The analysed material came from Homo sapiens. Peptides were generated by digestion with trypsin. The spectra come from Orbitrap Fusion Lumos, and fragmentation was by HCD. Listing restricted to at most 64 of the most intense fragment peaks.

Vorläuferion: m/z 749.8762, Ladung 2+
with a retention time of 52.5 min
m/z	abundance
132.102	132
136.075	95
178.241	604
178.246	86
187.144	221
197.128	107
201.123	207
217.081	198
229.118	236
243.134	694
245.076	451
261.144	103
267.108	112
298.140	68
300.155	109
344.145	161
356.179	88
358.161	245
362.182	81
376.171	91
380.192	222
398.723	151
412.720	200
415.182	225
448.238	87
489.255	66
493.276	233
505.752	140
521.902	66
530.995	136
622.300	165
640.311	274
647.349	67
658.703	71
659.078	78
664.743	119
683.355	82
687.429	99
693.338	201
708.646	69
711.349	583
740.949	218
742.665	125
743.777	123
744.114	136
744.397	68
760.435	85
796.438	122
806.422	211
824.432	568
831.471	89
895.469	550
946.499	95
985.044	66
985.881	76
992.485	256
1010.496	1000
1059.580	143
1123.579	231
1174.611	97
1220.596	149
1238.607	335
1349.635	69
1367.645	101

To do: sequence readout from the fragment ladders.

From precursor m/z 749.8762 and charge 2+, the neutral mass comes to 1497.738 Da.

y ladder, read from the C-terminal end, beginning with water plus a proton (19.018):
y1 132.102: +113.084 = L/I
y2 261.144: +129.042 = E
y3 376.171: +115.027 = D
y4 489.255: +113.084 = L/I
From the last y ion up to MH+: 1009.49 = unidentified residues

b-ion series, N-terminus onward, starting at 1.007 (a proton):
b2 267.108: +266.101 = a gap (could be E + H, in either order)
b3 380.192: +113.084 = L/I
b4 493.276: +113.084 = L/I
b5 640.311: +147.035 = M(+15.99)
b6 711.349: +71.038 = A
b7 824.432: +113.083 = L/I
b8 895.469: +71.037 = A
b9 1010.496: +115.027 = D
b10 1123.579: +113.083 = L/I
b11 1238.607: +115.028 = D
b12 1367.645: +129.038 = E
Last b ion to MH+ minus water: 113.09 = L/I

Reading, N- to C-terminus: [266.101]LLM(+15.99)ALADLDEL (unresolved stretches are given as masses). Mass does not tell L from I, so L stands for either.

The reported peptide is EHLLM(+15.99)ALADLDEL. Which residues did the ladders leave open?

The gap of 266.101 is EH, calculated 266.102.
Whole peptide: calculated 1497.738 Da, measured 1497.738.

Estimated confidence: 99%
Peak annotations:
| m/z | ion |
|---|---|
| 132.10 | y1 |
| 201.12 | int DL-CO |
| 217.08 | int DE-CO |
| 229.12 | int DL |
| 243.13 | y2-H2O |
| 245.08 | int DE |
| 261.14 | y2 |
| 267.11 | b2 |
| 300.16 | int LAD |
| 344.15 | int DLD |
| 356.18 | b6++ |
| 358.16 | y3-H2O |
| 362.18 | b3-H2O |
| 376.17 | y3 |
| 380.19 | b3 |
| 412.72 | b7++ |
| 415.18 | int ADLD |
| 448.24 | b8++ |
| 489.26 | y4 |
| 493.28 | b4 |
| 505.75 | b9++ |
| 622.30 | b5-H2O |
| 640.31 | b5 |
| 647.35 | b6-CH4SO |
| 683.36 | a6 |
| 693.34 | b6-H2O |
| 711.35 | b6 |
| 760.44 | b7-CH4SO |
| 796.44 | a7 |
| 806.42 | b7-H2O |
| 824.43 | b7 |
| 831.47 | b8-CH4SO |
| 895.47 | b8 |
| 946.50 | b9-CH4SO |
| 992.49 | b9-H2O |
| 1010.50 | b9 |
| 1059.58 | b10-CH4SO |
| 1123.58 | b10 |
| 1174.61 | b11-CH4SO |
| 1220.60 | b11-H2O |
| 1238.61 | b11 |
| 1349.64 | b12-H2O |
| 1367.65 | b12 |